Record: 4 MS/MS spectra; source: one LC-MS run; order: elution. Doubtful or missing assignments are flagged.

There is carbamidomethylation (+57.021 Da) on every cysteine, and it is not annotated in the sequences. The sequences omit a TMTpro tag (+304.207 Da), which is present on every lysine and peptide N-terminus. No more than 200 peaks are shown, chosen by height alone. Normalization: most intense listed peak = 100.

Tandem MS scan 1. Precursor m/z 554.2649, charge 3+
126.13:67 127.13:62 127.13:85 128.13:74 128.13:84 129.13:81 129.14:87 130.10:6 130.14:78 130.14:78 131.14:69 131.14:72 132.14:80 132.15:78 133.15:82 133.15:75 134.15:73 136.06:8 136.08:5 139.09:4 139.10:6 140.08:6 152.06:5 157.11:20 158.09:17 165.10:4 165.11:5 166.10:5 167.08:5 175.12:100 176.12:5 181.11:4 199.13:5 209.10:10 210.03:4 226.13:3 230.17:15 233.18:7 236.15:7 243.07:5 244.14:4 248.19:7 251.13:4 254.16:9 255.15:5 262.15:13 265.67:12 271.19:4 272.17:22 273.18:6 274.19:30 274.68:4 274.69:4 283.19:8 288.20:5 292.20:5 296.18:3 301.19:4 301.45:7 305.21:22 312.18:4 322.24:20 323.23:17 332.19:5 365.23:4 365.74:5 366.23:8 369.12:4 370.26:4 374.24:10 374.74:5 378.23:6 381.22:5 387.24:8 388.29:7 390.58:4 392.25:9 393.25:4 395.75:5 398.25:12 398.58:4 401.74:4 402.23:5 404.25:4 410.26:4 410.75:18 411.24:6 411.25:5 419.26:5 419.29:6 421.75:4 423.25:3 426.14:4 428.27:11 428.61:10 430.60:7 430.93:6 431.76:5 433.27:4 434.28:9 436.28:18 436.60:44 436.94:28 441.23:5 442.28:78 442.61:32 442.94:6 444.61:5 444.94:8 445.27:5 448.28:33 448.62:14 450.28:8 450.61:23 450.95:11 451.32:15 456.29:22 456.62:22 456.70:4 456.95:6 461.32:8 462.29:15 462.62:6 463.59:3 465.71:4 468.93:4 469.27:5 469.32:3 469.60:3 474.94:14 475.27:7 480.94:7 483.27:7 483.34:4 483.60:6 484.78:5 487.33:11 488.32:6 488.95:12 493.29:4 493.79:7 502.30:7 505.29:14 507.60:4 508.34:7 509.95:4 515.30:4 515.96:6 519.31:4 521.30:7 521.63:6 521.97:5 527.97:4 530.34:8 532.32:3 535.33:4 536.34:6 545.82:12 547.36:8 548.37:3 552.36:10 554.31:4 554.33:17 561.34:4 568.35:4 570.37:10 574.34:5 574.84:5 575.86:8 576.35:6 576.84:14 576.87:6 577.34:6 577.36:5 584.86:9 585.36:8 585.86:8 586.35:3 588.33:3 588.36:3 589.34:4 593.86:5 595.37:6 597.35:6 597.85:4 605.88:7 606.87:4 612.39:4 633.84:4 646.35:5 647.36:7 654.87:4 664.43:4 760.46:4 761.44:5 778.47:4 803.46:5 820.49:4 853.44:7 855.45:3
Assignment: no peptide assigned
Measured neutral mass: 1659.773 Da

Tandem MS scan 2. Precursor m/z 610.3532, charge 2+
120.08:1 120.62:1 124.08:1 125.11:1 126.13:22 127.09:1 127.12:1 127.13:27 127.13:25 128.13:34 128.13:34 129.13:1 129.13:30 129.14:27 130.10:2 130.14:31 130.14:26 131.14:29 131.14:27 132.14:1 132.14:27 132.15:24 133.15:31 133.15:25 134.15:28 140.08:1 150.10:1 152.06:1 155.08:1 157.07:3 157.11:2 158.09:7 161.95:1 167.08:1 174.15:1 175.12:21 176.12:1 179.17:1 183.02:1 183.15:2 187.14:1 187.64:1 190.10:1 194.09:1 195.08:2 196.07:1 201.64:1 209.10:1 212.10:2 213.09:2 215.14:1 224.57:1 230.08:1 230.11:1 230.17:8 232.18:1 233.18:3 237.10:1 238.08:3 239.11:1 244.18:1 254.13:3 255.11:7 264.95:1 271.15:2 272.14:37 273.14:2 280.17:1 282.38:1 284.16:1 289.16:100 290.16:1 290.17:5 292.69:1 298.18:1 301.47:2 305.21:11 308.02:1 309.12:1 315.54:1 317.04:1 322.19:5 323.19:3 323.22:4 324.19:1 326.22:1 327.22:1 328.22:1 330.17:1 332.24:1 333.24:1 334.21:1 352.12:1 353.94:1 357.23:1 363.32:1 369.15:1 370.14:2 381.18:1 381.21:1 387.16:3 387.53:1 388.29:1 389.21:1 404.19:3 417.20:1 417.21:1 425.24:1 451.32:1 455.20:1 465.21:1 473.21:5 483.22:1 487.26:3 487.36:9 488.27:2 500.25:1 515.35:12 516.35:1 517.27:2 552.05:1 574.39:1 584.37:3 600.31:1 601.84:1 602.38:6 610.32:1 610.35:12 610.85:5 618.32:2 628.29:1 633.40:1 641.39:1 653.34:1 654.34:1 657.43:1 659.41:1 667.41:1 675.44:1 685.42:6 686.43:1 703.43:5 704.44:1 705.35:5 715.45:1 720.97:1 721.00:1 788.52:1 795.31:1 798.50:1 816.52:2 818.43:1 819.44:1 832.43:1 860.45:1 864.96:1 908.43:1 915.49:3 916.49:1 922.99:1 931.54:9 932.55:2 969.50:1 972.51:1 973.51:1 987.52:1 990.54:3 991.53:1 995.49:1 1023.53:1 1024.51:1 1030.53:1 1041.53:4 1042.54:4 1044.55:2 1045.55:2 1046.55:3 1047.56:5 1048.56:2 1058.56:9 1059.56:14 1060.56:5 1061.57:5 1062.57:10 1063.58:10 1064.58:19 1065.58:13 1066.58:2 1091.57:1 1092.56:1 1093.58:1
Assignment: no peptide assigned
Measured neutral mass: 1218.692 Da

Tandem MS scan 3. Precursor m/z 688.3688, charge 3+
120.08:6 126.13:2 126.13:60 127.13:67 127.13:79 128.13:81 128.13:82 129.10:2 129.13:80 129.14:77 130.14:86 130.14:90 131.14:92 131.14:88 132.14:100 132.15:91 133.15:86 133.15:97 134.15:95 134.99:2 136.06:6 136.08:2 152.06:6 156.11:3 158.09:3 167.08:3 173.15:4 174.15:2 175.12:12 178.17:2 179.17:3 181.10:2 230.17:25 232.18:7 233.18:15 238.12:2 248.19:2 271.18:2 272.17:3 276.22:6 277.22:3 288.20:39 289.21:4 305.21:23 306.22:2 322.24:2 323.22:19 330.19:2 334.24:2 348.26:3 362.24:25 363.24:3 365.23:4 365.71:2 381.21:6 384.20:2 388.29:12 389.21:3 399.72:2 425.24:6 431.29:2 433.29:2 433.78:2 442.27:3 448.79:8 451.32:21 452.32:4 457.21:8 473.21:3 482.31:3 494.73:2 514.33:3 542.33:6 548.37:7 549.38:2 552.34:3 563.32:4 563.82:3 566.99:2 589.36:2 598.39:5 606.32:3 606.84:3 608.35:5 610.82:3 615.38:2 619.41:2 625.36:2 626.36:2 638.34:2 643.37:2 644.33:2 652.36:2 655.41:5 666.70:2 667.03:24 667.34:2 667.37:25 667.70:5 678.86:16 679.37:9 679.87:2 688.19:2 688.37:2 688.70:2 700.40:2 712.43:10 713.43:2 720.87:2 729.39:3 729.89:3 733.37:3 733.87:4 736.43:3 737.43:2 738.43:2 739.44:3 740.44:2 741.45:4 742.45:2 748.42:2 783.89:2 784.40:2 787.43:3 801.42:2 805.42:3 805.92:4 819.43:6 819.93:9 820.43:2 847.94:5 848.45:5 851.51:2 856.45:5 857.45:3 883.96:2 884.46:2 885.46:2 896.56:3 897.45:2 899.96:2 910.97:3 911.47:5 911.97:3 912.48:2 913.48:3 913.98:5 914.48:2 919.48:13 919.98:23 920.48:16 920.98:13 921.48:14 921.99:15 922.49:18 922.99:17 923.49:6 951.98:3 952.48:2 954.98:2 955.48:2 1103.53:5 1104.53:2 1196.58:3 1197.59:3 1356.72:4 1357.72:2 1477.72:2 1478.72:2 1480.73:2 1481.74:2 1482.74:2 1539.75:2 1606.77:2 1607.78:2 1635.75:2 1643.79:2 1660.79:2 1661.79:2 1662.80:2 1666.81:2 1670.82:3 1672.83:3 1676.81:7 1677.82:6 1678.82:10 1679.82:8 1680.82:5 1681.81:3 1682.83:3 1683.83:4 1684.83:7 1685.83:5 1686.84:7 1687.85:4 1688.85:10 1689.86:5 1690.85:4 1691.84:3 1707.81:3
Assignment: unidentified
Measured neutral mass: 2062.085 Da

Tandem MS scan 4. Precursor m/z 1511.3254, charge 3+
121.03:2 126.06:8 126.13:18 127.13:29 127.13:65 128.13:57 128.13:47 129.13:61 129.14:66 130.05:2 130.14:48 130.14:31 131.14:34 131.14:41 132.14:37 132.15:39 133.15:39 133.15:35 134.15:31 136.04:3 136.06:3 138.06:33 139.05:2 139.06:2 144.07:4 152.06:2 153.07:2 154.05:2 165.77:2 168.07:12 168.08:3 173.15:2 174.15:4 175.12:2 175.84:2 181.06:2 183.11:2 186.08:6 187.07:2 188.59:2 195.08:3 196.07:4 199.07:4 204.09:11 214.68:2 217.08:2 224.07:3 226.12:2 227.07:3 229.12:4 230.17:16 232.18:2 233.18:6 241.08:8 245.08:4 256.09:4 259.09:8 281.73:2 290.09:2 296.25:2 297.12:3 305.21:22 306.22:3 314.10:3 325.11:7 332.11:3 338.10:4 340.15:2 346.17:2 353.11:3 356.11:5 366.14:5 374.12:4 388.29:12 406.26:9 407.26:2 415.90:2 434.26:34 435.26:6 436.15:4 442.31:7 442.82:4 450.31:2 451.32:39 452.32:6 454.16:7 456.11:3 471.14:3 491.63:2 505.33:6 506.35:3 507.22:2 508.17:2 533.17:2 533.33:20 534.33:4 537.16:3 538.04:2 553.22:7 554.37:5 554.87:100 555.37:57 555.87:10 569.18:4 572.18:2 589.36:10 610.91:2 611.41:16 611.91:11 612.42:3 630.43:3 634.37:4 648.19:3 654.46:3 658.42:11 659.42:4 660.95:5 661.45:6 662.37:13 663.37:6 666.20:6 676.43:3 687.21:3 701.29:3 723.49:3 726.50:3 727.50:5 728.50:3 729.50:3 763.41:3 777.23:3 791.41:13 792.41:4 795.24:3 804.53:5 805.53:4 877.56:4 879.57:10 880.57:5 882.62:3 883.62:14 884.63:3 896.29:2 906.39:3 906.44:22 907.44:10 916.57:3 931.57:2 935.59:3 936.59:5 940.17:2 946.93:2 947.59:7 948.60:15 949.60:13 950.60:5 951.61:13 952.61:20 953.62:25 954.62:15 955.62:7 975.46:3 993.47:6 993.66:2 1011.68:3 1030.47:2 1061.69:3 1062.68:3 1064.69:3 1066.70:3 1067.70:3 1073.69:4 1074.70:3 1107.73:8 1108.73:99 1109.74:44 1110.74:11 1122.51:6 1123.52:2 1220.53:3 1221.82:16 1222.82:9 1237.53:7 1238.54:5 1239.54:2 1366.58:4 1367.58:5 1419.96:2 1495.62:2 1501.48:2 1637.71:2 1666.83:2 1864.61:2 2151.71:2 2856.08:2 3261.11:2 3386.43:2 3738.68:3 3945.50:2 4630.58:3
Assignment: none found
Measured neutral mass: 4530.954 Da

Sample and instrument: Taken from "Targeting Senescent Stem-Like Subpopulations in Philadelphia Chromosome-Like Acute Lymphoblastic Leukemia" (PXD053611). The sample was sourced from Mus musculus. Experimental condition: run type: fraction series; material: leukemia cells from xenograft; health: CRLF2-rearranged Ph-like B-cell acute lymphoblastic leukemia; treatment: ruxolitinib in vivo; extract: TiO2 phosphopeptide enrichment; mixed channels: ruxolitinib 0, 3, 7, 28, 56 days in two xenograft models; fraction: 20. The digestion used trypsin. Recorded with HCD fragmentation (instrument: Q Exactive HF).